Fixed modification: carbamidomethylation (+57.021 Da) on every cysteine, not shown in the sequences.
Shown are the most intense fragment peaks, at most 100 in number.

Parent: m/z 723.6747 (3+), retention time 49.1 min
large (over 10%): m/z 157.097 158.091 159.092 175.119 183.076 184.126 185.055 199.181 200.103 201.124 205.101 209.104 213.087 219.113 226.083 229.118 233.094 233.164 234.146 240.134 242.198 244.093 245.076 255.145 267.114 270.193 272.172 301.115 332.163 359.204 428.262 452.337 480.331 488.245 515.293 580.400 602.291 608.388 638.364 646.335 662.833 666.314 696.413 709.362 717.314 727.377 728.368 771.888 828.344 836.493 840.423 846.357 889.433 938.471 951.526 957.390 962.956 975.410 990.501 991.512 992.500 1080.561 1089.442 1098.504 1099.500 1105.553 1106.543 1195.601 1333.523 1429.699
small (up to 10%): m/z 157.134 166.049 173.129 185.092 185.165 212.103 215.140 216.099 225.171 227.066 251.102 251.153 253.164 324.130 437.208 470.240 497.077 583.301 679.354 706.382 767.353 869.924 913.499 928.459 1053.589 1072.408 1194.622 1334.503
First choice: RLPLQDLDENEEDNESPR
Certainty: 99%
Theoretical neutral mass: 2167.9982 Da; Precursor mass error: +1.9 ppm; Matched intensity: 52%; Source protein: Protein kinase domain-containing protein (DPMN_063150, A0A9D4CB32); Position in protein: 213-230; Protein's organism: Dreissena polymorpha
Peak annotations: 157.097 = internal SP-CO, 158.091 = y1-NH3+, 175.119 = y1+, 184.126 = b3++, 185.092 = internal SP, 201.124 = internal DL-CO, 216.099 = internal QD-CO, 227.066 = internal DE-H2O, 229.118 = internal DL, 242.198 = a2+, 244.093 = internal QD, 245.076 = internal DE, 253.164 = b2-NH3+, 255.145 = y2-NH3+, 270.193 = b2+, 272.172 = y2+, 359.204 = y3+, 452.337 = a4+, 470.240 = y4-H2O+, 480.331 = b4+, 488.245 = y4+, 602.291 = y5+, 608.388 = b5+, 706.382 = b6-NH3+, 717.314 = y6+, 828.344 = y7-H2O+, 836.493 = b7+, 846.357 = y7+, 951.526 = b8+, 957.390 = y8-H2O+, 975.410 = y8+, 1072.408 = y9-NH3+, 1080.561 = b9+, 1089.442 = y9+, 1194.622 = b10+, 1333.523 = y11+

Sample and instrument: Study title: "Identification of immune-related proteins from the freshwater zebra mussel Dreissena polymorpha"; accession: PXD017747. Sampled organism(s): Dreissena polymorpha. Enzymatic digestion was performed using trypsin. Instrument: Q Exactive HF.